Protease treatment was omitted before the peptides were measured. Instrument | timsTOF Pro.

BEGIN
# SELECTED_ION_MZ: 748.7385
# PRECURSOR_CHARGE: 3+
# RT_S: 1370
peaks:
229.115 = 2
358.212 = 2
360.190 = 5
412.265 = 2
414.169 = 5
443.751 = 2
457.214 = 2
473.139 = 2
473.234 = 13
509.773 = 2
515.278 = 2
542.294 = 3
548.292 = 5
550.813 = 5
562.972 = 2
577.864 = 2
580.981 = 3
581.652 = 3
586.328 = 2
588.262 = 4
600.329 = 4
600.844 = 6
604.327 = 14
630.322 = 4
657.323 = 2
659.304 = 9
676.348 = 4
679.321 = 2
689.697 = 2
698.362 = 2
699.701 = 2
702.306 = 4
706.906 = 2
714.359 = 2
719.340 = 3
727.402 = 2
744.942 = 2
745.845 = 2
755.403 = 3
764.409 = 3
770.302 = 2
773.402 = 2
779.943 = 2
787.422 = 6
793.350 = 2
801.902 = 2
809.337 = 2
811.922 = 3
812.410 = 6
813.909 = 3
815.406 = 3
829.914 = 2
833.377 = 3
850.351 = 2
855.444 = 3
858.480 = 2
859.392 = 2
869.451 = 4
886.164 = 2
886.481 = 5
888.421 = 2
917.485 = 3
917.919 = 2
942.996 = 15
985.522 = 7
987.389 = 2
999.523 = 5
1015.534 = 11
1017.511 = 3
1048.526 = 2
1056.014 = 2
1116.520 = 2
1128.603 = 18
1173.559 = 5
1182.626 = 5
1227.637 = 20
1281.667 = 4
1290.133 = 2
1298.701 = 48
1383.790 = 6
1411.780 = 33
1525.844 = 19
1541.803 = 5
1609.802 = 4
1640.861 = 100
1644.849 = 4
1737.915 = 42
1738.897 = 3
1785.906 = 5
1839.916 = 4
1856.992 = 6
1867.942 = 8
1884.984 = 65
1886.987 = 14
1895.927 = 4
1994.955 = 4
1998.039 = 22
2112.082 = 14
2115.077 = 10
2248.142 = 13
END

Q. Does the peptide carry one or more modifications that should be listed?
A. Modifications to report: none.

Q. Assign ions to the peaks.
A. y5 = 604.327, y9 = 1017.511, b4 = 412.265, b5 = 515.278, b8 = 787.422, b9 = 886.481, b9++ = 443.751, b10 = 1015.534, b11 = 1128.603, b13 = 1298.701, b14 = 1411.780, b15 = 1525.844, b16 = 1640.861, b17 = 1737.915, b18 = 1884.984, b18++ = 942.996, b19 = 1998.039, y2-H2O = 229.115, y5-H2O = 586.328, y7-H2O = 815.406, y9-H2O = 999.523, b9-NH3 = 869.451, b13-NH3 = 1281.667, b16-H2O++ = 811.922, b16-NH3++ = 812.410, b18-NH3 = 1867.942, b20-NH3++ = 1048.526, a18 = 1856.992, internal-PFI = 358.212, internal-DPFI = 473.234

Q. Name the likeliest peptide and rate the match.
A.
1. RAAICSGKVEIVAINDPFIDL: confident

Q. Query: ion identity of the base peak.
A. mz=1640.861; ion=b16; description=the first 16 residues (RAAICSGKVEIVAIND), charge 1+

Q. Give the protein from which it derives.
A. Glyceraldehyde-3-phosphate dehydrogenase (Gapdh, P16858), residues 18 to 38; number of other genes with the same peptide: 1.